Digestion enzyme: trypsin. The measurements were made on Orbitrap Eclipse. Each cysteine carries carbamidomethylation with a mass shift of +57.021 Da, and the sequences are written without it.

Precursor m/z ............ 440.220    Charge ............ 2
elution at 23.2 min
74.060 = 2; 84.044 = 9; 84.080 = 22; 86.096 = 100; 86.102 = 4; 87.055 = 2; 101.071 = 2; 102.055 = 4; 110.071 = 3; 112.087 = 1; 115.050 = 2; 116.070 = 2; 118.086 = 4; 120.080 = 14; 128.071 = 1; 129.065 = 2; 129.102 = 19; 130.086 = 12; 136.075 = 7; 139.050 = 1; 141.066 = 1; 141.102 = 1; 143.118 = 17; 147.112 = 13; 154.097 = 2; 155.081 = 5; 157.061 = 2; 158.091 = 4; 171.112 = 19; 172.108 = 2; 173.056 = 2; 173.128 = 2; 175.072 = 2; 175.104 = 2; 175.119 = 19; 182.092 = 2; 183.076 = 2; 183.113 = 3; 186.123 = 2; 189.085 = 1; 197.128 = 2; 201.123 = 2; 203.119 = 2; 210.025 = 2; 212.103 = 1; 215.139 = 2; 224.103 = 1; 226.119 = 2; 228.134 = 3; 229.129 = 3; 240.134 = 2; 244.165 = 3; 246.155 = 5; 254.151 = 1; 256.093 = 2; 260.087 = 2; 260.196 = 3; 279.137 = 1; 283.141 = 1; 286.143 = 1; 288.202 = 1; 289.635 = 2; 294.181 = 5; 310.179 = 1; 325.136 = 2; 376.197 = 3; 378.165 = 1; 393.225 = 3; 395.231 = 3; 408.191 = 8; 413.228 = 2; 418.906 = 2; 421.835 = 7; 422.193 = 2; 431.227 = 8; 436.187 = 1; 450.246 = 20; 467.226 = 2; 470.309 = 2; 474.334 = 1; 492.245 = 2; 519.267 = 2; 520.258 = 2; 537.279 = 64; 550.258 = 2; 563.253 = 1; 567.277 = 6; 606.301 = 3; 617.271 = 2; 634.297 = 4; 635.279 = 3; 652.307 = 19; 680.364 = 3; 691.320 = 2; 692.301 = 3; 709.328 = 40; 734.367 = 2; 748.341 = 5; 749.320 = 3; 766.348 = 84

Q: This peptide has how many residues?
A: It contains 9 residues.

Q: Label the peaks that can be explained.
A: [(86.096, "imm. L/I"), (87.055, "GG-28 internal"), (112.087, "imm. R-17"), (115.050, "GG internal"), (120.080, "imm. F"), (143.118, "a2"), (158.091, "y1-17"), (171.112, "b2"), (173.056, "GN[+0.9840] internal"), (175.119, "y1"), (228.134, "b3"), (229.129, "y2-17"), (246.155, "y2"), (260.087, "GN[+0.9840]S internal"), (376.197, "y3-17"), (393.225, "y3"), (450.246, "y4"), (519.267, "y5-18"), (537.279, "y5"), (634.297, "y6-18"), (635.279, "y6-17"), (652.307, "y6"), (691.320, "y7-18"), (692.301, "y7-17"), (709.328, "y7"), (748.341, "y8-18"), (749.320, "y8-17"), (766.348, "y8")]

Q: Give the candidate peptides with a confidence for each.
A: {"LGGN[+0.9840]SGFAR": "99%"}